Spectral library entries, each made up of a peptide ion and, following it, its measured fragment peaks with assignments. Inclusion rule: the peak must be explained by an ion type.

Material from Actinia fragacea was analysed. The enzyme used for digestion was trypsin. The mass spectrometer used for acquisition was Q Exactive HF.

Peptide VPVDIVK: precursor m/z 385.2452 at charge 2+
129.10;24 y1-18 / 130.09;19 y1-17 / 147.11;31 y1 / 169.13;38 a2 /
197.13;19 b2 / 201.12;5 internal DI-28 / 228.17;3 y2-18 / 229.12;7 internal DI /
229.15;2 y2-17 / 246.18;15 y2 / 312.15;43 internal PVD / 328.19;11 internal VDI /
335.71;100 y6^2 / 359.26;12 y3 / 411.22;4 b4 / 425.24;43 internal PVDI /
427.25;2 internal VDIV / 474.29;33 y4 / 496.31;7 a5 / 524.31;14 b5 /
573.36;42 y5 / 670.41;54 y6
Certainty: highly likely

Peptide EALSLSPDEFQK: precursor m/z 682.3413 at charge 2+
102.05;15 a1 / 120.08;17 immonium F / 129.10;30 y1-18 / 130.09;9 y1-17 /
147.11;17 y1 / 173.09;40 a2 / 173.13;24 internal LS-28 / 183.08;19 b2-18 /
183.11;16 internal LS-18 / 201.09;75 b2 / 201.12;29 internal LS / 213.09;10 internal PD /
258.14;11 y2-17 / 275.17;12 y2 / 296.16;15 b3-18 / 314.17;13 b3 /
342.13;14 internal PDE / 382.18;9 y6^2 / 383.19;43 b4-18 / 401.20;10 b4 /
422.24;23 y3 / 489.19;9 internal PDEF / 551.28;20 y4 / 617.25;9 internal PDEFQ /
666.30;8 y5 / 763.36;97 y6 / 850.39;100 y7 / 963.47;37 y8 /
1050.50;65 y9 / 1163.58;11 y10
Certainty: almost certain

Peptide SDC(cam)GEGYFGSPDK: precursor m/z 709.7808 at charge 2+
120.08;26 immonium F / 129.10;100 y1-18 / 133.04;98 immonium C(cam) / 136.08;47 immonium Y /
147.11;46 y1 / 175.07;22 a2 / 203.07;28 b2 / 347.10;28 internal C(cam)GE /
359.19;78 y3 / 363.10;19 b3 / 446.22;28 y4 / 503.24;53 y5 /
650.31;56 y6 / 813.37;21 y7 / 870.40;80 y8 / 999.43;28 y9 /
1056.46;78 y10
Certainty: almost certain

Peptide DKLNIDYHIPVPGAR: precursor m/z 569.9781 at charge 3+
110.07;51 immonium H / 136.08;17 immonium Y / 169.13;8 internal PV-28 / 175.12;11 y1 /
183.15;3 internal IP-28 / 197.13;7 internal PV / 200.14;3 internal LN-28 / 201.12;11 internal ID-28 /
211.14;4 internal IP / 226.12;12 b2-18 / 228.13;8 internal LN / 229.12;4 internal ID /
244.13;8 b2 / 301.13;6 internal YH / 339.20;6 b3-18 / 341.22;7 internal LNI /
343.16;3 internal NID / 357.21;3 b3 / 383.20;13 y4-17 / 400.23;23 y4 /
414.21;3 internal YHI / 416.15;3 internal DYH / 499.30;3 y5 / 500.25;6 b8^2 /
596.35;100 y6 / 699.36;5 b6 / 709.43;10 y7 / 846.49;4 y8 /
862.43;12 b7 / 999.48;11 b8
Certainty: almost certain